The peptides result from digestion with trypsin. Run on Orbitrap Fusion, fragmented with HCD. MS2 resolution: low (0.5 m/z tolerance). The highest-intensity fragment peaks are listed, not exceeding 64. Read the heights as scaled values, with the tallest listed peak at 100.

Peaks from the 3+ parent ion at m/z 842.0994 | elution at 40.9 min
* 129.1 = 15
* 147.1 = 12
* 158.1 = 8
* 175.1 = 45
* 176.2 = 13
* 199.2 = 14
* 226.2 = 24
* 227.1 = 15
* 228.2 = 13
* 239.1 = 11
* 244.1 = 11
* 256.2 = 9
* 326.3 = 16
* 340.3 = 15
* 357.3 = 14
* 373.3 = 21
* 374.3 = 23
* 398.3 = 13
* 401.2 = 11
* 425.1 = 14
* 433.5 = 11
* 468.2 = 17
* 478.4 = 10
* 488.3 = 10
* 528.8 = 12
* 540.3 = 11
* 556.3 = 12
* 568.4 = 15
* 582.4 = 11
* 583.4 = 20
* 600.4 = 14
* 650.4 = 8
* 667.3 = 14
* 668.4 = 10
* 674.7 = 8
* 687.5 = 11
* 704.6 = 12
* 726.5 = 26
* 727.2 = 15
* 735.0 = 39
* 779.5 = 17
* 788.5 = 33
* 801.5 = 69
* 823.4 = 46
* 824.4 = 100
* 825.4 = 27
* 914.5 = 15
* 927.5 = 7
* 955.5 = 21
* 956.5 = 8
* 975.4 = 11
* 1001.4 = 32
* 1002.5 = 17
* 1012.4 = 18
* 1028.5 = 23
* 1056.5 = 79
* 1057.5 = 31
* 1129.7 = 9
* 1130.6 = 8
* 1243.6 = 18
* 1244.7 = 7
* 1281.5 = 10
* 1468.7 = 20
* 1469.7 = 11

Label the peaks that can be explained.
147.1 y1 | 488.3 y4 | 801.5 y7 | 401.2 y7 2+ | 914.5 y8 | 1001.4 y9 | 1129.7 y10 | 1243.6 y11 | 1468.7 y13 | 735.0 y13 2+ | 256.2 b2 | 726.5 b7 | 955.5 b10 | 478.4 b10 2+ | 1056.5 b11 | 528.8 b11 2+ | 1281.5 b13 | 357.3 y3-H2O | 239.1 b2-NH3 | 568.4 b12-H2O 2+ | 927.5 a10 | 1028.5 a11 | 956.5 b10 isotope | 1002.5 y9 isotope | 1057.5 b11 isotope | 1244.7 y11 isotope | 1469.7 y13 isotope

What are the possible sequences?
VRPAMGNSAATPQNQSLPSEIEVK [0.99]